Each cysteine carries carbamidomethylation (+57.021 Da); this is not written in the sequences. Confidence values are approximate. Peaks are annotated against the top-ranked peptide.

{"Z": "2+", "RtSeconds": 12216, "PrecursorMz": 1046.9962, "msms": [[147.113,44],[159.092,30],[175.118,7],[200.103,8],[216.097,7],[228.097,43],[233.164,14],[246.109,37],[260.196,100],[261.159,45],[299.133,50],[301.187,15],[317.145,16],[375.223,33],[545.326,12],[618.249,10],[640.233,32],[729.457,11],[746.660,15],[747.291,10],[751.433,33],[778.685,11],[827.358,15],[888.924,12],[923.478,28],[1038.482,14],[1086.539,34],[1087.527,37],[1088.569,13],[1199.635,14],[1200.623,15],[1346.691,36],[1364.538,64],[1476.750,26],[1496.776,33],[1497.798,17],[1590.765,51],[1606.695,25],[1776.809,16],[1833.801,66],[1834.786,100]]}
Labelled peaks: 147.113 is y1, 260.196 is y2, 375.223 is y3, 545.326 is y5, 729.457 is y7, 923.478 is y9, 1086.539 is y10, 1199.635 is y11, 1346.691 is y12, 1590.765 is y14, 888.924 is y15(2+), 246.109 is b3, 317.145 is b4, 618.249 is b6, 747.291 is b7, 1364.538 is b12, 1833.801 is b17, 228.097 is b3-H2O, 299.133 is b4-H2O, 1038.482 is precursor-NH3(2+), 233.164 is int(FI-CO), 261.159 is int(FI), 159.092 is immonium W
Rank 1: SGTAWDEFIYGDLAGLDLK, carrying a sodium ion in place of a proton (+21.982 Da) at an undetermined site (90%)
Precursor neutral mass: 2091.978 Da

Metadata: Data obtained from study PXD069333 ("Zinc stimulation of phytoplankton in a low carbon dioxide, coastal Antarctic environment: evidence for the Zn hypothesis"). Experimental condition: organism: marine phytoplankton community (marine metagenome); material: seawater particulate biomass on GFF filter; setting: coastal Antarctic surface ocean, shipboard incubation. Digestion: trypsin. Data were collected on Orbitrap Fusion.